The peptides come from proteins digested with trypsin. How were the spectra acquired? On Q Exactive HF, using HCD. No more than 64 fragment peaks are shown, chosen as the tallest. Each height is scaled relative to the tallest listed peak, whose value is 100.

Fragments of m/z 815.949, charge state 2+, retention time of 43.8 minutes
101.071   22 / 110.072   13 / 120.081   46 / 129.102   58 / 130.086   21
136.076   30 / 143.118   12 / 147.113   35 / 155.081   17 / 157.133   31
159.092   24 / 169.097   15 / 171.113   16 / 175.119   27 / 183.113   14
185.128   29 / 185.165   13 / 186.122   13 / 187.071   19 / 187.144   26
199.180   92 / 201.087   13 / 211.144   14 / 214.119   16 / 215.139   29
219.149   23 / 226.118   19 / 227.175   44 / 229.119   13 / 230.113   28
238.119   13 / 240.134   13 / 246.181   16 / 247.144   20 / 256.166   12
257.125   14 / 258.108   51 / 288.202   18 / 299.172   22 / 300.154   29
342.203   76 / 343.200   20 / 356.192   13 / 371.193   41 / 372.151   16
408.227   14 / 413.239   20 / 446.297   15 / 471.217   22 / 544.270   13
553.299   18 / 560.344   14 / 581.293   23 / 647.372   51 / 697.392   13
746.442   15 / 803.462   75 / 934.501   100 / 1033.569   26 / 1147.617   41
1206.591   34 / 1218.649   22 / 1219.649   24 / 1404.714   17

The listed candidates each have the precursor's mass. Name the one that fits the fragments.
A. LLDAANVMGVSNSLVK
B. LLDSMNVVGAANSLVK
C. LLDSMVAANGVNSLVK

Best fit: A
The b and y ion matches total 16 for A, 7 for B and 7 for C.

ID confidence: 0.99
Matched peaks:
  147.11 y1
  246.18 y2
  446.30 y4
  560.34 y5
  647.37 y6
  746.44 y7
  803.46 y8
  934.50 y9
  1033.57 y10
  1147.62 y11
  1218.65 y12
  1404.71 y14
  227.18 b2
  342.20 b3
  413.24 b4
  697.39 b7
  129.10 y1-H2O
  130.09 y1-NH3
  581.29 b6-NH3
  199.18 a2
  186.12 internal-NV-CO
  187.07 internal-DA
  214.12 internal-NV
  229.12 internal-LD
  257.13 internal-AAN
  258.11 internal-DAA
  300.15 internal-LDA
  356.19 internal-AANV
  371.19 internal-LDAA
  372.15 internal-DAAN
  1219.65 y12 13C